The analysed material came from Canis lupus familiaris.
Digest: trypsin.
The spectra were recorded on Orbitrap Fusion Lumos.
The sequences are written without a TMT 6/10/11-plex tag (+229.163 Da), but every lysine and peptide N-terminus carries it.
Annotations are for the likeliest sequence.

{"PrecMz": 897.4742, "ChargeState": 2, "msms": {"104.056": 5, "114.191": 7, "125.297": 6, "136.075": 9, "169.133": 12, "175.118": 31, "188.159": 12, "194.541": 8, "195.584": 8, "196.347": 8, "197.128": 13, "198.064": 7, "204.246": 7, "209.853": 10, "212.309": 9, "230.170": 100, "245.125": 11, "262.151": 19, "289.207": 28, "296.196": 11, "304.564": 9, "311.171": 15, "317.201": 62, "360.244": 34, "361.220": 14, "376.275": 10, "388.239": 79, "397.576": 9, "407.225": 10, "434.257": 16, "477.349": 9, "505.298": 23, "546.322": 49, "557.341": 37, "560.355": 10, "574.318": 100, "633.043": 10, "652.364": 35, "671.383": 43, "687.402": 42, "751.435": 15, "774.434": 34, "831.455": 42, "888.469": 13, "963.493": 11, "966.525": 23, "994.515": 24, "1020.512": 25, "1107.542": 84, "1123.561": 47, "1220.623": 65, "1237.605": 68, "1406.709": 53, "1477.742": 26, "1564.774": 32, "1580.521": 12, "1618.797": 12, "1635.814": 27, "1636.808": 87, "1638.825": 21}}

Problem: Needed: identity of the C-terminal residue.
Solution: Arginine, R.

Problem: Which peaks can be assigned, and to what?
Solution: b3 at 574.318; intact tag at 230.170; y10 at 1107.542; b2 at 388.239; b9 at 1237.605; y11 at 1220.623; b1 at 317.201; y12 at 1406.709; a3 at 546.322; b8 at 1123.561; y6 at 671.383; b4 at 687.402; b6 at 831.455; y5 at 557.341; a2 at 360.244; b5 at 774.434; y1 at 175.118; a1 at 289.207; y13 at 1477.742; y9 at 1020.512; b7 at 994.515; a7 at 966.525; y2 at 262.151; internal NPV at 311.171; y3 at 361.220; precursor-H2O^2 at 888.469; internal PV at 197.128; internal PV-CO at 169.133; y8 at 963.493; y2-NH3 at 245.125; internal PVV at 296.196; imm(Y) at 136.075

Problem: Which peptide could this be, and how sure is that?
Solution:
#1 SAWLSGYENPVVSR [0.99]

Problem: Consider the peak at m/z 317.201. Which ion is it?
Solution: m/z 317.201 represents b1, namely the first residue (S), charge 1+.